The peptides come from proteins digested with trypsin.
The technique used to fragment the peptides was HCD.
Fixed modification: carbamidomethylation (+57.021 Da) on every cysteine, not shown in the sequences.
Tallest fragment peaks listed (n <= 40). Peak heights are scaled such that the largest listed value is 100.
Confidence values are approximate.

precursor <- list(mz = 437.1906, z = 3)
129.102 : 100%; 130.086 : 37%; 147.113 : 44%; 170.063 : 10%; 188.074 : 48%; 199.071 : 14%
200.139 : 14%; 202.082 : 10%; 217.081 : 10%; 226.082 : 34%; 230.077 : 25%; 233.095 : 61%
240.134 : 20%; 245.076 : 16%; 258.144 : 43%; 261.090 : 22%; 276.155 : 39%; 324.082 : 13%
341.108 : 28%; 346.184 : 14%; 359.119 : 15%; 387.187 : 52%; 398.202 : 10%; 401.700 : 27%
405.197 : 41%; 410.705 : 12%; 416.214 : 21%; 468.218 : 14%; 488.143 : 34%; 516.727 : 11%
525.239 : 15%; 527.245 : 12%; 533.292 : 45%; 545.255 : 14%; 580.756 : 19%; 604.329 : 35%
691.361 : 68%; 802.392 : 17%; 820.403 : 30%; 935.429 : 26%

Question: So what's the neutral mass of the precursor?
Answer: Result 1308.550 Da; calc: (m/z − 1.00728) × 3.

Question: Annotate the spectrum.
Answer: 147.113 = y1 +K, 276.155 = y2 +E, 405.197 = y3 +E, 533.292 = y4 +K, 604.329 = y5 +A, 691.361 = y6 +S, 346.184 = y6^2, 820.403 = y7 +E, 410.705 = y7^2, 935.429 = y8 +D, 468.218 = y8^2, 525.239 = y9^2 +N, 261.090 = b2 +ME, 129.102 = y1-H2O, 130.086 = y1-NH3, 258.144 = y2-H2O, 387.187 = y3-H2O, 802.392 = y7-H2O, 401.700 = y7-H2O^2, 516.727 = y9-NH3^2, 580.756 = y10-H2O^2, 233.095 = a2, 199.071 = ES-H2O internal, 200.139 = AK internal, 202.082 = ND-CO internal, 217.081 = ES internal, 230.077 = ND internal, 245.076 = DE internal, 341.108 = END-H2O internal, 359.119 = END internal, 416.214 = ESAK internal

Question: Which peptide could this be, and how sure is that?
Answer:
1. MENDESAKEEK [very high]

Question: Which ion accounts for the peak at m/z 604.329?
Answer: m/z 604.329, ion y5, the last 5 residues (AKEEK), charge 1+.

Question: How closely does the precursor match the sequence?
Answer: Theory gives m/z 437.1907; the error is then -0.3 ppm.